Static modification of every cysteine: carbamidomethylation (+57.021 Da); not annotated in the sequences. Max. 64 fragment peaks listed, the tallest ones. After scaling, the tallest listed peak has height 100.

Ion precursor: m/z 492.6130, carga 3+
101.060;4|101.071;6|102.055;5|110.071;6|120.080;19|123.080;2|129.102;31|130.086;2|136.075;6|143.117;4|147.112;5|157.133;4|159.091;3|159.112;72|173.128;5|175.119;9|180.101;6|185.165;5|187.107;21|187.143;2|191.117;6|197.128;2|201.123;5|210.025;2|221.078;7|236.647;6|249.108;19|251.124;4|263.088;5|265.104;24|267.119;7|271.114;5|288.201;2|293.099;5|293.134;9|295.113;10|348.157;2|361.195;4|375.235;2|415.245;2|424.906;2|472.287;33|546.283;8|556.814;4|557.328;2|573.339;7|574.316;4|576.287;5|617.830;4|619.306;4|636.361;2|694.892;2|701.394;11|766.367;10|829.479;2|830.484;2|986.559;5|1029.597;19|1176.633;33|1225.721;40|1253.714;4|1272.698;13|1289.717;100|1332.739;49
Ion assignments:
175.119: y1 +R
375.235: y3 +LS
472.287: y4 +P
236.647: y4(2+)
573.339: y5 +T
701.394: y6 +Q
829.479: y7 +K
415.245: y7(2+)
1029.597: y9 +SL
1176.633: y10 +M[Oxidation]
1289.717: y11 +L
694.892: y12(2+) +V
187.107: b2 +SV
1225.721: y11-CH4SO
1272.698: y11-NH3
636.361: y11-H2O(2+)
159.112: a2
173.128: int. SL-CO
201.123: int. SL
348.157: int. LM[Oxidation]S
101.071: immonium Q
Peptide call: SVLM[Oxidation]SLKQTPLSR, 0.99
Calculated monoisotopic mass: 1474.8177 Da
Precursor mass error: -0.4 ppm
Explained intensity: 55%
Bond coverage: 10 of 12
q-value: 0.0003

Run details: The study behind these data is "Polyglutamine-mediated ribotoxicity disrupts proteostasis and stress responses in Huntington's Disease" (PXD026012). The study covers Homo sapiens and Mus musculus. Recorded for this sample: method: HCD, Orbitrap MS/MS peak list (MaxQuant). The proteins were cleaved with trypsin. These are deconvoluted peaks, so an ion of higher charge, the precursor included, can appear at its 1+ m/z.